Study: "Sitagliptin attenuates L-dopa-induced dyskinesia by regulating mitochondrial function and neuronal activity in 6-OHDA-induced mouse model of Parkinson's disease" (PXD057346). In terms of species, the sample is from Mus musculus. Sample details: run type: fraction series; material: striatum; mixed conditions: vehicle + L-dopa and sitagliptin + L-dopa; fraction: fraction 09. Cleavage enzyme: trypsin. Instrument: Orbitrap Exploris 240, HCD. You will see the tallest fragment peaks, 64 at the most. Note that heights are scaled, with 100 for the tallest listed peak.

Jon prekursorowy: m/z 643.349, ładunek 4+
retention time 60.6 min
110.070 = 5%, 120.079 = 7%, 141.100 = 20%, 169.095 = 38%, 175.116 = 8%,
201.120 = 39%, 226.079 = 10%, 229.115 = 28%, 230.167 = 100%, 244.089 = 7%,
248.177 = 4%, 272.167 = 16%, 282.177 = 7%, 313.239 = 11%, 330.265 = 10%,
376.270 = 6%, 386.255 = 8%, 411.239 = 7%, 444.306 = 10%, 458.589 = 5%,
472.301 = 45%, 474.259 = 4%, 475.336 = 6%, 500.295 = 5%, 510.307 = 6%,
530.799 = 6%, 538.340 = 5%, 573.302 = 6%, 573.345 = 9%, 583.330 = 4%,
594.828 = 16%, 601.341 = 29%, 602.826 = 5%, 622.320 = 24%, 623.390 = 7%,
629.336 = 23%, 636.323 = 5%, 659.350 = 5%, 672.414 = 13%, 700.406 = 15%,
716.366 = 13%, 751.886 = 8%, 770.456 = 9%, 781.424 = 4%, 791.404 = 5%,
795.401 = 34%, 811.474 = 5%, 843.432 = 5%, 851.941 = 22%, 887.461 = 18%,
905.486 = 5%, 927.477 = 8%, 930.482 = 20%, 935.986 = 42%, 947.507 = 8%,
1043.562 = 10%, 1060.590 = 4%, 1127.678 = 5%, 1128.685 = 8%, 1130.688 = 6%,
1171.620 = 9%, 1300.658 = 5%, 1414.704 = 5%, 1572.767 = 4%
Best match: VENK(+229.16)PALSANEQLC(+57.02)FLVRPR
Match confidence: very strong, 99%
Formula: C110[13C]4H189N32[15N]O32S | Theoretical neutral mass: 2569.4002 Da | Share of listed intensity explained: 80% | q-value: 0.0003 | Protein: Vacuolar protein sorting-associated protein 33B (Vps33b, P59016) | Protein's organism: Mus musculus
Matched peaks:
110.070 = 5% <?>, 120.079 = 7% <imm(F)>, 141.100 = 20% <int(PA-CO)>, 169.095 = 38% <int(PA)>, 175.116 = 8% <y1>,
201.120 = 39% <a2>, 226.079 = 10% <int(EN-H2O)>, 229.115 = 28% <b2>, 230.167 = 100% <tag ion>, 244.089 = 7% <int(EN)>,
248.177 = 4% <?>, 272.167 = 16% <y2>, 282.177 = 7% <int(PAL)>, 313.239 = 11% <?>, 330.265 = 10% <?>,
376.270 = 6% <?>, 386.255 = 8% <?>, 411.239 = 7% <y3-NH3>, 444.306 = 10% <int(NK(+229.16)-CO)>, 458.589 = 5% <?>,
472.301 = 45% <int(NK(+229.16))>, 474.259 = 4% <y7^2>, 475.336 = 6% <?>, 500.295 = 5% <?>, 510.307 = 6% <y4-NH3>,
530.799 = 6% <y8^2>, 538.340 = 5% <?>, 573.302 = 6% <?>, 573.345 = 9% <?>, 583.330 = 4% <int(ENK(+229.16)-H2O)>,
594.828 = 16% <y9^2>, 601.341 = 29% <int(ENK(+229.16))>, 602.826 = 5% <?>, 622.320 = 24% <?>, 623.390 = 7% <y5-NH3>,
629.336 = 23% <?>, 636.323 = 5% <?>, 659.350 = 5% <y10^2>, 672.414 = 13% <a4>, 700.406 = 15% <b4>,
716.366 = 13% <y11^2>, 751.886 = 8% <y12^2>, 770.456 = 9% <y6-NH3>, 781.424 = 4% <y18^3>, 791.404 = 5% <?>,
795.401 = 34% <y13^2>, 811.474 = 5% <?>, 843.432 = 5% <y14-NH3^2>, 851.941 = 22% <y14^2>, 887.461 = 18% <y15^2>,
905.486 = 5% <?>, 927.477 = 8% <y16-NH3^2>, 930.482 = 20% <y7-NH3>, 935.986 = 42% <y16^2>, 947.507 = 8% <y7>,
1043.562 = 10% <y8-NH3>, 1060.590 = 4% <y8>, 1127.678 = 5% <?>, 1128.685 = 8% <?>, 1130.688 = 6% <?>,
1171.620 = 9% <y9-NH3>, 1300.658 = 5% <y10-NH3>, 1414.704 = 5% <y11-NH3>, 1572.767 = 4% <y13-NH3>